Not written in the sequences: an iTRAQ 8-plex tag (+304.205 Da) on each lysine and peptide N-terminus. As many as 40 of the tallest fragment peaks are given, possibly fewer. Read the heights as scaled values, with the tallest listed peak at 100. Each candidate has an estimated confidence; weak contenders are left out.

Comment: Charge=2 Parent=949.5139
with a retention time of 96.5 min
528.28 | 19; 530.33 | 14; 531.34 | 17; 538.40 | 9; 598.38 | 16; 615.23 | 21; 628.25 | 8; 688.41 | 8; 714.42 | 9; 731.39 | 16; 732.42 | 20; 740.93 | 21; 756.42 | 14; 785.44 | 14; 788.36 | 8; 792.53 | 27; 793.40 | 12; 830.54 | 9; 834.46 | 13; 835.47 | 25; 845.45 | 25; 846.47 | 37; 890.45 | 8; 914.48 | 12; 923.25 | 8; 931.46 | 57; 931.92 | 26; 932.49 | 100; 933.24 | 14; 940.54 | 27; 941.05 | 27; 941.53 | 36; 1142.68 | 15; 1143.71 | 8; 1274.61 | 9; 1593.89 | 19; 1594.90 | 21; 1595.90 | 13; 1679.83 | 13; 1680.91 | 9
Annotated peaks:
- 538.40: y2
- 756.42: y4
- 830.54: b4
- 1142.68: b7
- 688.41: a3
- 1143.71: b7 M+1
Best match: TFYNQAIMSSK (0.90)
Modifications: only the fixed ones; Matched intensity: 8%; Cleavages seen: 3 of 10; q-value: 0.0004; Protein's organism: Homo sapiens; Stretches of unproven order: T1-N4, Q5-I7, M8-S9, S10-K11

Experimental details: Derived from Homo sapiens. Experimental condition: material: brain frontal lobe extract; clinical group: non-dementia postmortem; extract: streptavidin affinity capture eluate with biotinylated somatostatin peptide baits; mixed baits: SST28, SST14, SST14Δ7–10 control. Digestion enzyme: trypsin. Data were collected with CID fragmentation on Orbitrap Fusion ETD. The fragment scans are low resolution (about ±0.5 m/z).